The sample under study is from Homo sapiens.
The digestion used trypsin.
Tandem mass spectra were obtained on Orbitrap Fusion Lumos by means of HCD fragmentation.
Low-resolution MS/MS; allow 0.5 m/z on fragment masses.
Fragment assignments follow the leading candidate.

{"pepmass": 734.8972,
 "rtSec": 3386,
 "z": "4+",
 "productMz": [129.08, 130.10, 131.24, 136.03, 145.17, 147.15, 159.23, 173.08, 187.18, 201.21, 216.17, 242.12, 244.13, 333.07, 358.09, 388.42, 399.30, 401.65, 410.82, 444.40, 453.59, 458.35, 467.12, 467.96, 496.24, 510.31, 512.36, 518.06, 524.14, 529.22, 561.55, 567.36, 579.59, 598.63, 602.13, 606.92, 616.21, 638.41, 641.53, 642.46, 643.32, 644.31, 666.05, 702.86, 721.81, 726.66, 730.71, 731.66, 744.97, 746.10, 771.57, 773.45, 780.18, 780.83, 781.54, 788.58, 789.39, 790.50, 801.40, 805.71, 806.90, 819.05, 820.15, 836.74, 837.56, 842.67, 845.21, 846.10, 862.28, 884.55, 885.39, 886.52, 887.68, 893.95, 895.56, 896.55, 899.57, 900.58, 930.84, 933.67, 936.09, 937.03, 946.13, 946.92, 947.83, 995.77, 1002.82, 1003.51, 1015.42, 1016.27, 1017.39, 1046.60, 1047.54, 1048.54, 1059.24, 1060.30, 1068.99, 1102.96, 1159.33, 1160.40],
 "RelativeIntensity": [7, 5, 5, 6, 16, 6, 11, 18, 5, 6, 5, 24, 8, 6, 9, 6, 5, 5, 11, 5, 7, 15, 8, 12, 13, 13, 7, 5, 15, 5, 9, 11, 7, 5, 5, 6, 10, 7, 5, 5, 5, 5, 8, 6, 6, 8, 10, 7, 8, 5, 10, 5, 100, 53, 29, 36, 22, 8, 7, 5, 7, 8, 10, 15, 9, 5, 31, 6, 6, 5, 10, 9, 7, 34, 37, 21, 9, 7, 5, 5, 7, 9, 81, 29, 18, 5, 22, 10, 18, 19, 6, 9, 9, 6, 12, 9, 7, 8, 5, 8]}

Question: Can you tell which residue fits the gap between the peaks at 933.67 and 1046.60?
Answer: The gap is 112.93, which matches leucine or isoleucine (L/I), residue mass 113.08.

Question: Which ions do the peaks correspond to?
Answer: 147.15 y1 +K; 333.07 y3 +GE; 496.24 y4 +Y; 567.36 y5 +A; 638.41 y6 +A; 801.40 y7 +Y; 1016.27 y9 +SQ; 744.97 y13++; 788.58 y14++ +S; 845.21 y15++ +L; 895.56 y16++ +T; 946.13 y17++ +T; 1002.82 y18++ +L; 1059.24 y19++ +L; 1102.96 y20++ +S; 242.12 b2 +LQ; 410.82 b7++; 933.67 b8 +L; 1046.60 b9 +L; 524.14 b9++; 129.08 y1-H2O; 937.03 y17-H2O++; 730.71 prec-H2O++++; 136.03 immonium Y; 1017.39 y9 iso1

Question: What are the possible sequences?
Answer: LQLKHLSLLTTLSNRVCSQYAAYGEK
Certainty: very high, 99%

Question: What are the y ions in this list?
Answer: y1, y3, y4, y5, y6, y7, y9, y13, y14, y15, y16, y17, y18, y19 and y20.

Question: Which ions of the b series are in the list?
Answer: b2, b7, b8 and b9.

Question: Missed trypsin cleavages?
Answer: 2, namely after K4 and R15.